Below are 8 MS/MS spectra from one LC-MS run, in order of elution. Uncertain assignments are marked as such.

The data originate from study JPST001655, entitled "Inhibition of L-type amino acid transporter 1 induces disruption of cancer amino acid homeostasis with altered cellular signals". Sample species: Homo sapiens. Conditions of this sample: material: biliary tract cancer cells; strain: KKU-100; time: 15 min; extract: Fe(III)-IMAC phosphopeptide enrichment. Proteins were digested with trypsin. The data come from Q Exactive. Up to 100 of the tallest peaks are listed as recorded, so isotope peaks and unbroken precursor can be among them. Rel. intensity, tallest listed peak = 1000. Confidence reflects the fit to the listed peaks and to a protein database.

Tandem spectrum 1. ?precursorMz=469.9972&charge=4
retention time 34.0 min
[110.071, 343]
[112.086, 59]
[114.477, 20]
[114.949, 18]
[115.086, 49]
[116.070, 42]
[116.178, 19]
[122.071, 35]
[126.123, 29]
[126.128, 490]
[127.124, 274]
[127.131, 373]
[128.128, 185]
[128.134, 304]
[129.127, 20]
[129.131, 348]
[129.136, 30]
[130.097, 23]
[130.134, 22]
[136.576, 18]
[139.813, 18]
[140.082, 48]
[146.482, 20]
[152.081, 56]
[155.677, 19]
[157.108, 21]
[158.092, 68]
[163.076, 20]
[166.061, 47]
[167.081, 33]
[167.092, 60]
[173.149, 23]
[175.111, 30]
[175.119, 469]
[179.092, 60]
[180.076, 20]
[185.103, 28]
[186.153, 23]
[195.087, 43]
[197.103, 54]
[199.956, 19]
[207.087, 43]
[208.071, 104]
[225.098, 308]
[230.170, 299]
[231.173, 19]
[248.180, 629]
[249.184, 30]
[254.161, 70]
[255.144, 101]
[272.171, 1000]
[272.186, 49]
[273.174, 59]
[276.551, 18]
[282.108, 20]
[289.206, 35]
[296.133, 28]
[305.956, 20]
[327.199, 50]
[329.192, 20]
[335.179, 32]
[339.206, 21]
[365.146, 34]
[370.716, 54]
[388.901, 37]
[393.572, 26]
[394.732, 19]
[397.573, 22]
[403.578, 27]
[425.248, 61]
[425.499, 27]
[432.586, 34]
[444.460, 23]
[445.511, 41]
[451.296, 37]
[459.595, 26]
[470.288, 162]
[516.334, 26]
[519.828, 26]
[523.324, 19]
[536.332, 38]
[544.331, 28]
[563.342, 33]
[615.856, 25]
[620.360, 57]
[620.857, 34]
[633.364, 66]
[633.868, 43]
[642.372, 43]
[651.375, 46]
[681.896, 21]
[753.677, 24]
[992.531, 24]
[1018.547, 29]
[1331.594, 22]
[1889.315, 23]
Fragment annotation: -
Top hit: unassigned

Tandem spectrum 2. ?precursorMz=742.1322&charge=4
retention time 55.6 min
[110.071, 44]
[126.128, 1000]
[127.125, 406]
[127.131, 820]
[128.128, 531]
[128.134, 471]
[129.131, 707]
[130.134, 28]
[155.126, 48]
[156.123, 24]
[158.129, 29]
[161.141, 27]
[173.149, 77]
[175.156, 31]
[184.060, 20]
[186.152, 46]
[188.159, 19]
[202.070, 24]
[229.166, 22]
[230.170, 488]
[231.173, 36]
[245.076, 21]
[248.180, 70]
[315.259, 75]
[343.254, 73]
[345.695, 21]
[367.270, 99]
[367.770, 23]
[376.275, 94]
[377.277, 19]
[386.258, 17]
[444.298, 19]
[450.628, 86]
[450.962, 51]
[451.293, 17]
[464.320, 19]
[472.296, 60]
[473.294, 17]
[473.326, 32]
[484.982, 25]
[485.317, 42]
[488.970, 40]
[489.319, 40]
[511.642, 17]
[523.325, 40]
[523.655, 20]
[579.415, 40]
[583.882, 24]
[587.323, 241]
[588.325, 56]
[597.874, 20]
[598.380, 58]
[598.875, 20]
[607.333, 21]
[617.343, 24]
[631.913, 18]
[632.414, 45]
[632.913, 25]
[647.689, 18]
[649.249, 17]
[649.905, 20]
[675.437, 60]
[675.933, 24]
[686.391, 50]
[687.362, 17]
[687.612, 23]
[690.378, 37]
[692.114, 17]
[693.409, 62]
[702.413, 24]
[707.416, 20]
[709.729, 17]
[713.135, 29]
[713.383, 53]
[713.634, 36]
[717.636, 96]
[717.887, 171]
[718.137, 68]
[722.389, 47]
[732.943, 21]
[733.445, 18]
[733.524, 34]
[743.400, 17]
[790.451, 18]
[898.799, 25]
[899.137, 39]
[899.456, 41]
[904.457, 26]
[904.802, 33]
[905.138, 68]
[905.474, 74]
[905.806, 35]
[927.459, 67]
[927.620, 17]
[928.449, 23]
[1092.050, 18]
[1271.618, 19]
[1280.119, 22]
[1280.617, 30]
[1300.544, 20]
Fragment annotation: -
Top hit: no confident match

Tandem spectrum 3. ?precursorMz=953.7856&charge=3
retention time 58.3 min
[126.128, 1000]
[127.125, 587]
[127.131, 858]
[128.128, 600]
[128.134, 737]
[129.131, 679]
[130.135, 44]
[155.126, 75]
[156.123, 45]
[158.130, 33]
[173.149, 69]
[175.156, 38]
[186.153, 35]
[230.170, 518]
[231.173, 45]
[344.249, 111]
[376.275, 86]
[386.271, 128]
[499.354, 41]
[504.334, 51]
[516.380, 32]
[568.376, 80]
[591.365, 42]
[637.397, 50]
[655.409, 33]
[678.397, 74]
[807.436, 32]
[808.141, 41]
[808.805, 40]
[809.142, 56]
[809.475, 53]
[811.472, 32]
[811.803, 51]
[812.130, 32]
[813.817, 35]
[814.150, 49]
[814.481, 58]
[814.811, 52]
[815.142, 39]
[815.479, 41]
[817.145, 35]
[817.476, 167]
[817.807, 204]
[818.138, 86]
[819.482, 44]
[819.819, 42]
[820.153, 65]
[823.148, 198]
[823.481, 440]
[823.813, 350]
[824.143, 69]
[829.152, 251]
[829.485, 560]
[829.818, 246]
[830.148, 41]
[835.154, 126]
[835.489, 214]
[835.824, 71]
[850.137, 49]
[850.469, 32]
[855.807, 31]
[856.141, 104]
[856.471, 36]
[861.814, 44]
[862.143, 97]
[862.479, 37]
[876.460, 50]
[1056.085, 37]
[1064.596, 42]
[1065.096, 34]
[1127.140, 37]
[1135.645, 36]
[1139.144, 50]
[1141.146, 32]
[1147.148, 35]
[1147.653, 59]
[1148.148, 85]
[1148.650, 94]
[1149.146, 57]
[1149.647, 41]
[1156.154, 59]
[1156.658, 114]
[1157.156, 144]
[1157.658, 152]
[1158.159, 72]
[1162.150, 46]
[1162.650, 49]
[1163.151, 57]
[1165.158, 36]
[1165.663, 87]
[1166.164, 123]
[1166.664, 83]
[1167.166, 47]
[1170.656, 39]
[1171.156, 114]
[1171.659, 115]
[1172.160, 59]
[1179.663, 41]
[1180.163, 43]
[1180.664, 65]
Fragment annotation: -
Top hit: unidentified

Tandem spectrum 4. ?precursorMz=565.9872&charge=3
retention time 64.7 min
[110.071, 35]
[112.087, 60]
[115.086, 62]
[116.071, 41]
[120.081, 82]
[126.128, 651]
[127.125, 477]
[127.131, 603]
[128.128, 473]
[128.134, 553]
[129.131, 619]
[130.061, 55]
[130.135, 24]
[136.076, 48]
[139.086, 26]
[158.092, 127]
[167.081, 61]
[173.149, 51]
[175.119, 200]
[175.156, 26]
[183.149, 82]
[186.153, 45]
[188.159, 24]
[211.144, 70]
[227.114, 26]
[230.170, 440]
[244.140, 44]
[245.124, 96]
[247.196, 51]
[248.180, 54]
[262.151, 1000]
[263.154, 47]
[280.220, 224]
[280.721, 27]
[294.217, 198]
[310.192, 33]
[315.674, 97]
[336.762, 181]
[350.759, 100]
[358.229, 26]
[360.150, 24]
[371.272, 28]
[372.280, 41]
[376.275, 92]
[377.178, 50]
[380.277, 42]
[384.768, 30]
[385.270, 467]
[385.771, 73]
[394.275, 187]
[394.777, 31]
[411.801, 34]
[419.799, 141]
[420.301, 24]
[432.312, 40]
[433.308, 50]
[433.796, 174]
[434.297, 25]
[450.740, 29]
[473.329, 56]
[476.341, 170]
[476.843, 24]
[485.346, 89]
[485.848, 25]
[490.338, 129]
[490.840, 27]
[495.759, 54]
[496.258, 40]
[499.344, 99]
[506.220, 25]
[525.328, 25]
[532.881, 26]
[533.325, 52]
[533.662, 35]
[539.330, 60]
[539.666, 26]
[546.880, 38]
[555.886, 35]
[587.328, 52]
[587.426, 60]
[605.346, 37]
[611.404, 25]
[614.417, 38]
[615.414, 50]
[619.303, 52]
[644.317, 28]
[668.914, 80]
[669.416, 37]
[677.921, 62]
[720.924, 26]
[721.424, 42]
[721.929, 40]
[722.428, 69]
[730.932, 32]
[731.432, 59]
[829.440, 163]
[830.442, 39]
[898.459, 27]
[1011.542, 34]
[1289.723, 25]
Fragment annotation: imm R-NH3 = 112.087, reporter ion = 126.128, reporter ion = 127.125, reporter ion = 127.131, reporter ion = 128.128, reporter ion = 128.134, reporter ion = 129.131, reporter ion = 130.135, y1-NH3 = 158.092, y1 = 175.119, internal-PI-CO = 183.149, internal-PI = 211.144, tag ion = 230.170, y2-H2O = 244.140, y2-NH3 = 245.124, y2 = 262.151, y2 iso1 = 263.154, b1²⁺ = 294.217, b2²⁺ = 350.759, y3-NH3 = 360.150, y3 = 377.178, b3-H3PO4²⁺ = 385.270, b3-H3PO4²⁺ iso1 = 385.771, b4-H3PO4²⁺ = 433.796, b4-H3PO4²⁺ iso1 = 434.297, b5-H3PO4²⁺ = 490.338, b5-H3PO4²⁺ iso1 = 490.840, y4 = 506.220, prec-H3PO4³⁺ = 533.325, prec-H3PO4³⁺ iso1 = 533.662, b5²⁺ = 539.330, b6-H3PO4²⁺ = 546.880, b1 = 587.426, b7-H3PO4²⁺ = 611.404, y5 = 619.303, b8-H3PO4²⁺ = 668.914, b8-H3PO4²⁺ iso1 = 669.416, y7 = 829.440, y7 iso1 = 830.442, y8-H3PO4 = 898.459, y9-H3PO4 = 1011.542
Top hit: (+229.16)-K(+229.16)LS(+79.97)PIIEDSR
Estimated confidence: 99%

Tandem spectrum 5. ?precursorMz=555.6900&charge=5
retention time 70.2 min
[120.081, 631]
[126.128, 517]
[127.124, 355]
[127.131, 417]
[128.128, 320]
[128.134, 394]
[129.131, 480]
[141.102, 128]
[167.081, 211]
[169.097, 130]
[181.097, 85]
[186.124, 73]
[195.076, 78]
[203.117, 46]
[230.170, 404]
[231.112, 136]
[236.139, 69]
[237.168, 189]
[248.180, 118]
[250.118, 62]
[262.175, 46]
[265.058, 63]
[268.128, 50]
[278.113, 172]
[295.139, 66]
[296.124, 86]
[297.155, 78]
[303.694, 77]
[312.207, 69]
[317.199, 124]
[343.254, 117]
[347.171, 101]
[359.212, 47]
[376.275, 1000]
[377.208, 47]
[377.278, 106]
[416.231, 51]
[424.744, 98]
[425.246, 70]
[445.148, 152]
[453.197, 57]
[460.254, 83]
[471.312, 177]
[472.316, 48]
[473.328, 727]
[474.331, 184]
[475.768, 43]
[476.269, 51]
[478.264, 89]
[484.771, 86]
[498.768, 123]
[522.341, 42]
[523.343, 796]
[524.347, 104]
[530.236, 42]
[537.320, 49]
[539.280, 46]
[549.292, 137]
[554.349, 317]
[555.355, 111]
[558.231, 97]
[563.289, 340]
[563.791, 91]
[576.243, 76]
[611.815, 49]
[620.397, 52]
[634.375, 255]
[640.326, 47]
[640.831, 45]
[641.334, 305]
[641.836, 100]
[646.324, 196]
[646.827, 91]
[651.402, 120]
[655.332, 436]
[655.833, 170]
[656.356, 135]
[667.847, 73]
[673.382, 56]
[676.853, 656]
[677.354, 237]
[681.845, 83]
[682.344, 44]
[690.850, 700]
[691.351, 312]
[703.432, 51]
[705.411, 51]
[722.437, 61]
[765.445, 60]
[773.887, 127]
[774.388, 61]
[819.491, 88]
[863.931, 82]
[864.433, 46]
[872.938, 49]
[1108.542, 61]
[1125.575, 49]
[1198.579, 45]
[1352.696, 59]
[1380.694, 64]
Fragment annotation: imm F = 120.081, reporter ion = 126.128, reporter ion = 127.124, reporter ion = 127.131, reporter ion = 128.128, reporter ion = 128.134, reporter ion = 129.131, internal-AP-CO = 141.102, internal-AP = 169.097, tag ion = 230.170, y2²⁺ = 262.175, internal-PS(+79.97) = 265.058, internal-PAQ = 297.155, internal-AQF = 347.171, b1 = 359.212, y1 = 376.275, b5-NH3²⁺ = 377.208, y1 iso1 = 377.278, internal-PPEE = 453.197, b7²⁺ = 498.768, y2 = 523.343, y2 iso1 = 524.347, b8²⁺ = 563.289, b8²⁺ iso1 = 563.791, internal-PS(+79.97)PTL = 576.243, b9²⁺ = 611.815, y3-NH3 = 634.375, b10-H2O²⁺ = 646.324, b10-H2O²⁺ iso1 = 646.827, y3 = 651.402, b10²⁺ = 655.332, b10²⁺ iso1 = 655.833, b4-NH3 = 656.356, b4 = 673.382, b11-H2O²⁺ = 681.845, b11-H2O²⁺ iso1 = 682.344, b11²⁺ = 690.850, b11²⁺ iso1 = 691.351, y4-NH3 = 705.411, y4 = 722.437, b13-H3PO4²⁺ = 773.887, b13-H3PO4²⁺ iso1 = 774.388, y5 = 819.491, b15-H3PO4²⁺ = 872.938, b8-NH3 = 1108.542, b8 = 1125.575, a11 = 1352.696, b11 = 1380.694
Top hit: (+229.16)-EASRPPEEPSAPS(+79.97)PTLPAQFK(+229.16)
Estimated confidence: 95%

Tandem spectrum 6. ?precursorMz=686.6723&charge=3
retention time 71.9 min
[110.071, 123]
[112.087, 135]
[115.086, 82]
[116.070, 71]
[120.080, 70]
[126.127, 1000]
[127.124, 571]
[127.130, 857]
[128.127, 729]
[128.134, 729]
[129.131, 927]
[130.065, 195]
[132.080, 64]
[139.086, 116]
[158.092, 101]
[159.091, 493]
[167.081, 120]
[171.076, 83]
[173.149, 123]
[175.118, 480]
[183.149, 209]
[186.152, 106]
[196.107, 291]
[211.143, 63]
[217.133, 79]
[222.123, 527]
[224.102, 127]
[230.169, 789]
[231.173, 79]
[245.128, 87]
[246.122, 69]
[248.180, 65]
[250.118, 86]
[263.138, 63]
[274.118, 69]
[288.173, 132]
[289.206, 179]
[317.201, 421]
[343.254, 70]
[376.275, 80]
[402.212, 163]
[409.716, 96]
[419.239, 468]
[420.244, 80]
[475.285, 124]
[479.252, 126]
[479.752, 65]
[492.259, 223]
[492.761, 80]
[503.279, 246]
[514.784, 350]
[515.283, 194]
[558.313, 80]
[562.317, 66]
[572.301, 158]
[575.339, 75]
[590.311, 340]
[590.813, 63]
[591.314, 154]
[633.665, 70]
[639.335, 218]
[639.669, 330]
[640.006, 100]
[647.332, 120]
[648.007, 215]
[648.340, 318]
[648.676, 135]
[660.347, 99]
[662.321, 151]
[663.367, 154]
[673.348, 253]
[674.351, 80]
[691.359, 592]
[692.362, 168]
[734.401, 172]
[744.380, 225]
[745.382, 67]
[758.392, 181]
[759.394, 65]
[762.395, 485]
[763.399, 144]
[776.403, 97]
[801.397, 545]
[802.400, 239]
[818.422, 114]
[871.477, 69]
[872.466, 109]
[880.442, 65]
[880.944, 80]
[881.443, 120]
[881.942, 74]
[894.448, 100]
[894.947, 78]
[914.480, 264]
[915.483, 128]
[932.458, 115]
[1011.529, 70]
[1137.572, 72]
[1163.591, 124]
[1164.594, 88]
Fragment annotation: imm R-NH3 = 112.087, imm F = 120.080, reporter ion = 126.127, reporter ion = 127.124, reporter ion = 127.130, reporter ion = 128.127, reporter ion = 128.134, reporter ion = 129.131, y1-NH3 = 158.092, imm W = 159.091, y1 = 175.118, internal-PL-CO = 183.149, internal-PL = 211.143, internal-PF-CO = 217.133, tag ion = 230.169, tag ion iso1 = 231.173, internal-PF = 245.128, internal-WS-CO = 246.122, internal-WS = 274.118, y4²⁺ = 288.173, a1 = 289.206, b1 = 317.201, y3-NH3 = 402.212, y7²⁺ = 409.716, y3 = 419.239, y3 iso1 = 420.244, a2 = 475.285, b2 = 503.279, y9²⁺ = 514.784, y9²⁺ iso1 = 515.283, y4-NH3 = 558.313, a3 = 562.317, b3-H2O = 572.301, y4 = 575.339, b3 = 590.311, b3 iso1 = 591.314, a4 = 663.367, b4-H2O = 673.348, b4-H2O iso1 = 674.351, b4 = 691.359, b4 iso1 = 692.362, a5 = 734.401, b5-H2O = 744.380, b5-H2O iso1 = 745.382, b5 = 762.395, b5 iso1 = 763.399, y7-NH3 = 801.397, y7-NH3 iso1 = 802.400, y7 = 818.422, y8-NH3 = 914.480, y8-NH3 iso1 = 915.483, b7-H3PO4 = 932.458, y9-NH3 = 1011.529
Top hit: (+229.16)-SWSTATS(+79.97)PLGGERPFR
Estimated confidence: 98%

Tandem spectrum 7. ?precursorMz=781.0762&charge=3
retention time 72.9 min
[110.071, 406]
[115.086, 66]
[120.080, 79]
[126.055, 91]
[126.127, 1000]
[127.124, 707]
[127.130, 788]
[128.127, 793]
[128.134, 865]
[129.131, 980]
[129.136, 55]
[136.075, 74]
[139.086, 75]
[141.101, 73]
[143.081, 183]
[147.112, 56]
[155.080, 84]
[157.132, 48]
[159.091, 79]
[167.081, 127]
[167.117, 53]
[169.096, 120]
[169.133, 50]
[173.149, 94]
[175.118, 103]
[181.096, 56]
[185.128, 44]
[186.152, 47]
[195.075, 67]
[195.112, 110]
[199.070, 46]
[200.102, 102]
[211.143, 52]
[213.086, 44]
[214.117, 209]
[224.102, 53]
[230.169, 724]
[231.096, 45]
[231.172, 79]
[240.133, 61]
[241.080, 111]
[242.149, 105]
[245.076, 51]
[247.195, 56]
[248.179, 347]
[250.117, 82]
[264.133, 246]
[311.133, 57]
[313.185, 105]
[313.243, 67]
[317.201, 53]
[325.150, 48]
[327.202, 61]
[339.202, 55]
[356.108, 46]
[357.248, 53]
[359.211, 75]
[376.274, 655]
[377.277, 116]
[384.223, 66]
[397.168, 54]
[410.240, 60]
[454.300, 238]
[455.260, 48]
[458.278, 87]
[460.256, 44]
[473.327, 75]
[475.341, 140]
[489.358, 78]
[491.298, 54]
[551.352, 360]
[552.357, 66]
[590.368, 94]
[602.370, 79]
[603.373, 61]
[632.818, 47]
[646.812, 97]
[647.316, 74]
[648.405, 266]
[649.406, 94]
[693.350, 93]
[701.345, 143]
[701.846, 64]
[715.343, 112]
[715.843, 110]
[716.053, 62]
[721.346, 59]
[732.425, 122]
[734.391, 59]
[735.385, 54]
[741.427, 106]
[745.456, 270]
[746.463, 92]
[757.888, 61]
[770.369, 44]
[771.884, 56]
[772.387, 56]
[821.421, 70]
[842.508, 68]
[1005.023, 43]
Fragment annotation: -
Top hit: not identified

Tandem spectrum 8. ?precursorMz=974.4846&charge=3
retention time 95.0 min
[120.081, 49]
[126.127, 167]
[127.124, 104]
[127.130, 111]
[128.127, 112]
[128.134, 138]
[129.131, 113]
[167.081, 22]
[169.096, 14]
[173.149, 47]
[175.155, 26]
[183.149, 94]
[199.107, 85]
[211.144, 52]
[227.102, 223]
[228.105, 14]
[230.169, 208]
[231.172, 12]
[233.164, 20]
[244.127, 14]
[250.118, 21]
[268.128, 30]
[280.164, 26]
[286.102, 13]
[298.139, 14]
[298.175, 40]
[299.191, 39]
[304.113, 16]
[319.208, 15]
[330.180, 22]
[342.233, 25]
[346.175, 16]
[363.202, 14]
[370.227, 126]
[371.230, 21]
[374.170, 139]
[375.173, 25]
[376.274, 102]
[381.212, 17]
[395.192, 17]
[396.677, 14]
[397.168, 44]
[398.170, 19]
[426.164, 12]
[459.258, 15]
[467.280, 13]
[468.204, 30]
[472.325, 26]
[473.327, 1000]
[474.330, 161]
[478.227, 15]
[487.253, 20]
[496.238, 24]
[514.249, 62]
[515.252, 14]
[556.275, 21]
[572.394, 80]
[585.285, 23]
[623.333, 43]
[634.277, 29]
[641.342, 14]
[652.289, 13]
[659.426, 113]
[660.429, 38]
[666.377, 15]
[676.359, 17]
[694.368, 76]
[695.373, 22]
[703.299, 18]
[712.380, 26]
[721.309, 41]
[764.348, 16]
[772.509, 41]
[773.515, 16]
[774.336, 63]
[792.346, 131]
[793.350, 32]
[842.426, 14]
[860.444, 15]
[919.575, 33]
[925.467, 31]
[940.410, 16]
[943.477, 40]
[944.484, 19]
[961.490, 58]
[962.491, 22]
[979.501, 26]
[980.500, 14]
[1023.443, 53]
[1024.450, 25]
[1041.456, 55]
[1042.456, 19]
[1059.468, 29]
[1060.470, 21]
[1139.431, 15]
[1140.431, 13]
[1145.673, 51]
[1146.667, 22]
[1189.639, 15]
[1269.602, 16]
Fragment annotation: -
Top hit: no peptide assigned